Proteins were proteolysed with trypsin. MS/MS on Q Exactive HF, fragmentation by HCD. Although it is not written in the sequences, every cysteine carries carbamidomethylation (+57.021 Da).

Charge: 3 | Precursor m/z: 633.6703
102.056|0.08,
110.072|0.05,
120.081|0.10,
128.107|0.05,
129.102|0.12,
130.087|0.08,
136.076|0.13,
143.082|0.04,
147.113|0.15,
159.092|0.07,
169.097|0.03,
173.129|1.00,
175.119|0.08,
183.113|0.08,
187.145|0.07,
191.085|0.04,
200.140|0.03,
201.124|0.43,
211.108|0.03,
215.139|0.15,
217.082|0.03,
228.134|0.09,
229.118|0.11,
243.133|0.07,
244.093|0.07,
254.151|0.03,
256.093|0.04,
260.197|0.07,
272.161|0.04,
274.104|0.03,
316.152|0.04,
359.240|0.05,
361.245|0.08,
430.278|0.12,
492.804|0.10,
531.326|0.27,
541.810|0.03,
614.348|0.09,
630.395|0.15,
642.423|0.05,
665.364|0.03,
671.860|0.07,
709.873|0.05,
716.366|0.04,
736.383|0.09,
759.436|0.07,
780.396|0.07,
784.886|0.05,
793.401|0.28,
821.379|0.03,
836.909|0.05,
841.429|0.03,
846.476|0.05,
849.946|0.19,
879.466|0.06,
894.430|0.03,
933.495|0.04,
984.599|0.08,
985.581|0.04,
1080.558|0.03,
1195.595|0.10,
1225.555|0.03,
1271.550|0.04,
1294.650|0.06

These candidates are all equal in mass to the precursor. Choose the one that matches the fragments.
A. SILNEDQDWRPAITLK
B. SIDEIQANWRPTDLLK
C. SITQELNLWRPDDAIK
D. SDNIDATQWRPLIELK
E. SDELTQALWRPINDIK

SILNEDQDWRPAITLK, listed as A.

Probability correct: 99%
What each peak is: Imm-E 102.056 | y1-18 129.102 | y1-17 130.087 | y1 147.113 | Imm-W 159.092 | internal PA 169.097 | a2 173.129 | b2-18 183.113 | internal IT-28 187.145 | internal LN-28 200.140 | b2 201.124 | internal IT 215.139 | internal LN 228.134 | internal NE 244.093 | y2 260.197 | y3 361.245 | y8^2+ 492.804 | y9-17^2+ 541.810 | y10^2+ 614.348 | y6 642.423 | y11^2+ 671.860 | y12^2+ 736.383 | y13-17^2+ 784.886 | y13^2+ 793.401 | y14-17^2+ 841.429 | y14^2+ 849.946 | y8 984.599